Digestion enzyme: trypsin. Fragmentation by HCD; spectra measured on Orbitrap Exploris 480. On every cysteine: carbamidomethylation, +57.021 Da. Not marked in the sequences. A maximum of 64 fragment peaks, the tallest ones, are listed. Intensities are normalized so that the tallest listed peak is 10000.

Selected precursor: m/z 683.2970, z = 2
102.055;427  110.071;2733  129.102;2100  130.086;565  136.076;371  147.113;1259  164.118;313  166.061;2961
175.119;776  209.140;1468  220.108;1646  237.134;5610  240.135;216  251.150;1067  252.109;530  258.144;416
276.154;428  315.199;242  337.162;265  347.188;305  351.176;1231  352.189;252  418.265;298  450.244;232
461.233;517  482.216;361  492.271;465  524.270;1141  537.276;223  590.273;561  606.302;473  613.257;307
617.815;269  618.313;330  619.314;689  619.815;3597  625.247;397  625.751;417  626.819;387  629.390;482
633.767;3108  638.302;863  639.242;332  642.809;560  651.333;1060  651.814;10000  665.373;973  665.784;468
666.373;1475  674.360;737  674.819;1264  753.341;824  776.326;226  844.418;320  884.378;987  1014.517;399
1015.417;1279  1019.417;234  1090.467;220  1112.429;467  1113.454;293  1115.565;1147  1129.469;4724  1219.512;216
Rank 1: VHNMMYENAEK (prob. 0.99)
Modifications: none
Monoisotopic mass: 1364.5853 Da
Mass error: -4.3 ppm
Intensity explained: 46%
Backbone bonds with an ion: 10 of 10
Order not fixed by the main ion series: none
Peak assignments: 147.113 (y1), 276.154 (y2), 347.188 (y3), 461.233 (y4), 590.273 (y5), 753.341 (y6), 884.378 (y7), 1015.417 (y8), 1129.469 (y9), 633.767 (y10 2+), 237.134 (b2), 351.176 (b3), 482.216 (b4), 613.257 (b5), 776.326 (b6), 1019.417 (b8), 129.102 (y1-H2O), 130.086 (y1-NH3), 258.144 (y2-H2O), 1112.429 (y9-NH3), 625.247 (y10-NH3 2+), 209.140 (a2), 252.109 (internal-HN), 102.055 (immonium E), 110.071 (immonium H), 136.076 (immonium Y), 625.751 (y10-NH3 2+ isotope)